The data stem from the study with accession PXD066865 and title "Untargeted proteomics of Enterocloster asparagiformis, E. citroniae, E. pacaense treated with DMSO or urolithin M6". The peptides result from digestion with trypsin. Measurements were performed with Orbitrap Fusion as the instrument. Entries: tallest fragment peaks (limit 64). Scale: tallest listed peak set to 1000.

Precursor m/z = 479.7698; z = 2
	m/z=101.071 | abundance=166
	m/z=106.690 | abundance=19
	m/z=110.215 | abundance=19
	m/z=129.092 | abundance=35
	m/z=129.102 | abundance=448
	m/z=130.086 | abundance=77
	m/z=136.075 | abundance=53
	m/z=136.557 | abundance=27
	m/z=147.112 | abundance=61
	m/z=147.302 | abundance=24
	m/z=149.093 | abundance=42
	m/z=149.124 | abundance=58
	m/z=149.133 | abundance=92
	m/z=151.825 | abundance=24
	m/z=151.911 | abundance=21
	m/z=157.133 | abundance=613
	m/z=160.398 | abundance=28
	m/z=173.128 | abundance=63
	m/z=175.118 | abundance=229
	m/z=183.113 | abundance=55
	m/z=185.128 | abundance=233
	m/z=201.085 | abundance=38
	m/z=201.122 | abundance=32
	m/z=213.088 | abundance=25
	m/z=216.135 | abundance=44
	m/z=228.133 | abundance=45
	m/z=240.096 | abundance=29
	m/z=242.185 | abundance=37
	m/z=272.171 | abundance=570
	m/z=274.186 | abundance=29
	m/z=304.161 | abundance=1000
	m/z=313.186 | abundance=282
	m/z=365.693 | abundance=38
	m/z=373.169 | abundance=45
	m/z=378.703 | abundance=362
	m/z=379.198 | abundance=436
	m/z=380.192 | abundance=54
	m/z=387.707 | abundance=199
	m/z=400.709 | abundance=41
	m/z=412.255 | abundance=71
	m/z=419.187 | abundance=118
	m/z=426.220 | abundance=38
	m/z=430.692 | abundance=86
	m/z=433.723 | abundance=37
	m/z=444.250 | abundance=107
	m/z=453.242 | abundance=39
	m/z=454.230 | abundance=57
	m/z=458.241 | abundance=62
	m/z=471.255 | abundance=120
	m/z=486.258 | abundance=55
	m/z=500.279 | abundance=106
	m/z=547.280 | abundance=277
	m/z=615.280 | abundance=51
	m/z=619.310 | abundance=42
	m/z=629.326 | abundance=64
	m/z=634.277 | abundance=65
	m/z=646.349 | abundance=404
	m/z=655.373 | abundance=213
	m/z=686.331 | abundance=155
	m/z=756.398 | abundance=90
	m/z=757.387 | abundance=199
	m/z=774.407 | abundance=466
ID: AIQVKDER
ID confidence: very strong
Mods: none
Elemental formula: C40H71N13O14
Error: +0.7 ppm
Share of listed intensity explained: 67%
Bond coverage: 7 of 7
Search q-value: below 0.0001
Precursor neutral mass: 957.525 Da
Annotated peaks:
	m/z=101.071 | abundance=166 | label=imm Q
	m/z=106.690 | abundance=19 | label=n/a
	m/z=110.215 | abundance=19 | label=n/a
	m/z=129.092 | abundance=35 | label=n/a
	m/z=129.102 | abundance=448 | label=n/a
	m/z=130.086 | abundance=77 | label=n/a
	m/z=136.075 | abundance=53 | label=n/a
	m/z=136.557 | abundance=27 | label=n/a
	m/z=147.112 | abundance=61 | label=n/a
	m/z=147.302 | abundance=24 | label=n/a
	m/z=149.093 | abundance=42 | label=n/a
	m/z=149.124 | abundance=58 | label=n/a
	m/z=149.133 | abundance=92 | label=n/a
	m/z=151.825 | abundance=24 | label=n/a
	m/z=151.911 | abundance=21 | label=n/a
	m/z=157.133 | abundance=613 | label=a2
	m/z=160.398 | abundance=28 | label=n/a
	m/z=173.128 | abundance=63 | label=n/a
	m/z=175.118 | abundance=229 | label=y1
	m/z=183.113 | abundance=55 | label=n/a
	m/z=185.128 | abundance=233 | label=b2
	m/z=201.085 | abundance=38 | label=n/a
	m/z=201.122 | abundance=32 | label=n/a
	m/z=213.088 | abundance=25 | label=n/a
	m/z=216.135 | abundance=44 | label=n/a
	m/z=228.133 | abundance=45 | label=QV internal
	m/z=240.096 | abundance=29 | label=n/a
	m/z=242.185 | abundance=37 | label=n/a
	m/z=272.171 | abundance=570 | label=n/a
	m/z=274.186 | abundance=29 | label=n/a
	m/z=304.161 | abundance=1000 | label=y2
	m/z=313.186 | abundance=282 | label=b3
	m/z=365.693 | abundance=38 | label=n/a
	m/z=373.169 | abundance=45 | label=KDE internal
	m/z=378.703 | abundance=362 | label=y6-H2O++
	m/z=379.198 | abundance=436 | label=y6-NH3++
	m/z=380.192 | abundance=54 | label=n/a
	m/z=387.707 | abundance=199 | label=y6++
	m/z=400.709 | abundance=41 | label=n/a
	m/z=412.255 | abundance=71 | label=b4
	m/z=419.187 | abundance=118 | label=y3
	m/z=426.220 | abundance=38 | label=n/a
	m/z=430.692 | abundance=86 | label=n/a
	m/z=433.723 | abundance=37 | label=n/a
	m/z=444.250 | abundance=107 | label=y7++
	m/z=453.242 | abundance=39 | label=n/a
	m/z=454.230 | abundance=57 | label=n/a
	m/z=458.241 | abundance=62 | label=n/a
	m/z=471.255 | abundance=120 | label=parent-NH3++
	m/z=486.258 | abundance=55 | label=n/a
	m/z=500.279 | abundance=106 | label=n/a
	m/z=547.280 | abundance=277 | label=y4
	m/z=615.280 | abundance=51 | label=n/a
	m/z=619.310 | abundance=42 | label=n/a
	m/z=629.326 | abundance=64 | label=y5-NH3
	m/z=634.277 | abundance=65 | label=n/a
	m/z=646.349 | abundance=404 | label=y5
	m/z=655.373 | abundance=213 | label=b6
	m/z=686.331 | abundance=155 | label=n/a
	m/z=756.398 | abundance=90 | label=y6-H2O
	m/z=757.387 | abundance=199 | label=y6-NH3
	m/z=774.407 | abundance=466 | label=y6